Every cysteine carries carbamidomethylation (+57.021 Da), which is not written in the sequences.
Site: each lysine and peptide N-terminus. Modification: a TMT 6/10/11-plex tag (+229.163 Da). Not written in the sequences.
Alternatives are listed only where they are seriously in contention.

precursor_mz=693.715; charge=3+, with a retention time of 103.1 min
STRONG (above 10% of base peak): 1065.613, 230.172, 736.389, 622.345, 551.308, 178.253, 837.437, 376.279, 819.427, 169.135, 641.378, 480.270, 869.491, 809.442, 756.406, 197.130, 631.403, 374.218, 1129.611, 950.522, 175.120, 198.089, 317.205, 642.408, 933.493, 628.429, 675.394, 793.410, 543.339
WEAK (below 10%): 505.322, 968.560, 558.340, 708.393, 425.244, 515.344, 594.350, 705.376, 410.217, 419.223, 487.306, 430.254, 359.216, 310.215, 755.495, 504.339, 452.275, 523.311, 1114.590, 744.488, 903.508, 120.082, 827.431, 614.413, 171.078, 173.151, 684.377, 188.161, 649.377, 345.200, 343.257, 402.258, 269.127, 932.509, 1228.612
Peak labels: y1 = 175.120; whole tag = 230.172; internal LPV = 310.215; b1 = 317.205; y3 = 374.218; internal PVLD = 425.244; a2 = 452.275; b2 = 480.270; y4 = 487.306; a3 = 523.311; b3 = 551.308; y5 = 558.340; a4 = 594.350; b4 = 622.345; y6-CH4SO = 641.378; y6 = 705.376; a5 = 708.393; b5 = 736.389; y14-NH3++ = 756.406; a6 = 809.442; b6-H2O = 819.427; b6 = 837.437; y8-CH4SO = 869.491; b7-H2O = 932.509; y8 = 933.493; b7 = 950.522; y9-CH4SO = 968.560; y10-CH4SO = 1065.613; y10 = 1129.611
Candidate: SYAANTLPVLDM(ox)ALAQR
Probability correct: 99%
Modified residues: oxidation on M12 | Molecular formula: C88[13C]4H152N23[15N]O28S | Matched intensity: 67% | Bonds covered: 13 of 16 | Protein match: Probable butyrate:acetyl-CoA coenzyme A-transferase (Dhaf_4529, B8FWN2) | Residues: 31-47 | Protein's organism: Desulfitobacterium hafniense | Cleavage: one end was not made by the enzyme

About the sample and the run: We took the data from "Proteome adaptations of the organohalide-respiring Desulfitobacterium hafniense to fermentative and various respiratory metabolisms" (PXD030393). The sample was prepared from Desulfitobacterium hafniense DCB-2. Sample details: strain: DCB-2; material: cells; extract: OFF-Gel peptide fraction; fraction: 07. Proteins were cut into peptides with trypsin. Instrument = Orbitrap Fusion Lumos; fragmentation = HCD.